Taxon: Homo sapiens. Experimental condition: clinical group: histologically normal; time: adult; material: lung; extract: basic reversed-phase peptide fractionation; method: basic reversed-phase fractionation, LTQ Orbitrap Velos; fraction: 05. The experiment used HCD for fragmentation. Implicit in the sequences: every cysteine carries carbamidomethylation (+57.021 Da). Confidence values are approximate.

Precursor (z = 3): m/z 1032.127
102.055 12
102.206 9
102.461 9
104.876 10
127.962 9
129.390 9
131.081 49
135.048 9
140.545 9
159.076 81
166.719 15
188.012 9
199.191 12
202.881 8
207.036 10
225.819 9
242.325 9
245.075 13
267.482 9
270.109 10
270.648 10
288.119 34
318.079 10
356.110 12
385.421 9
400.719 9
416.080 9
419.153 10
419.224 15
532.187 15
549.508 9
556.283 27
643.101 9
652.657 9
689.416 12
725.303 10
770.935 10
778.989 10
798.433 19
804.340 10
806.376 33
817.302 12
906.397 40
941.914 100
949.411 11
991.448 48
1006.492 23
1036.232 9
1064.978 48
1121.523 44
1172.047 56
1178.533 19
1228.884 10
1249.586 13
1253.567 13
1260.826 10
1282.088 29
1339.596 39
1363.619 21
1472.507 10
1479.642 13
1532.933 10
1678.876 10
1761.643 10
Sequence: SAEEDGYTLFVAGFEDGGAGDSLSYHSGQK
Est. probability: 0.99
Calculated mass: 3093.3476 Da
Matched intensity: 66%
Bonds covered: 19 of 29
Organism: Homo sapiens
Assignments: immonium E (102.055), a2 (131.081), b2 (159.076), int ED (245.075), b3-18 (270.109), b3 (288.119), y4 (419.224), b5 (532.187), y5 (556.283), y16(2+) (804.340), y7 (806.376), y18(2+) (906.397), y19(2+) (941.914), y20(2+) (991.448), y9 (1006.492), y21(2+) (1064.978), y10 (1121.523), y23(2+) (1172.047), y11 (1178.533), y12 (1249.586), y24(2+) (1253.567), y25(2+) (1282.088), y26(2+) (1339.596), y14 (1363.619)